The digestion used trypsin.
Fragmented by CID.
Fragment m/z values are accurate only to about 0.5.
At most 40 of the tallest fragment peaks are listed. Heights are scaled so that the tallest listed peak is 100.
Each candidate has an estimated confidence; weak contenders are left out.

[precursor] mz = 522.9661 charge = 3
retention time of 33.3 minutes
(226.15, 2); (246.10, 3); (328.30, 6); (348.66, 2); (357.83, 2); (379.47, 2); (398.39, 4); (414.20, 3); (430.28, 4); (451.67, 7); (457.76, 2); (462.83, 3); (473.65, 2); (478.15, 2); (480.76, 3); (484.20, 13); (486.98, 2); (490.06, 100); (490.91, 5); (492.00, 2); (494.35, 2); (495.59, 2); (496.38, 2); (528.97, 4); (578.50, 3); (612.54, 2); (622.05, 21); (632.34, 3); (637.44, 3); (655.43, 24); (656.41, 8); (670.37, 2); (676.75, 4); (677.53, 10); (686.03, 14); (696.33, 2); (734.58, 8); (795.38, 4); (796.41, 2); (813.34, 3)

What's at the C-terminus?
K (lysine).

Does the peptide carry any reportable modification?
No.

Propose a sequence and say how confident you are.
VPQSVTNSVPKPVSK
Match probability: 99%
Other candidates: n/a

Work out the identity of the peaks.
328.30	y6²⁺
430.28	y4
484.20	y14-H2O³⁺
490.06	y14³⁺
494.35	b5-NH3
528.97	y10²⁺
578.50	y11²⁺
622.05	y12²⁺
637.44	y6-H2O
655.43	y6
656.41	y6 M+1
686.03	y13²⁺
734.58	y14²⁺
795.38	b8-H2O
813.34	b8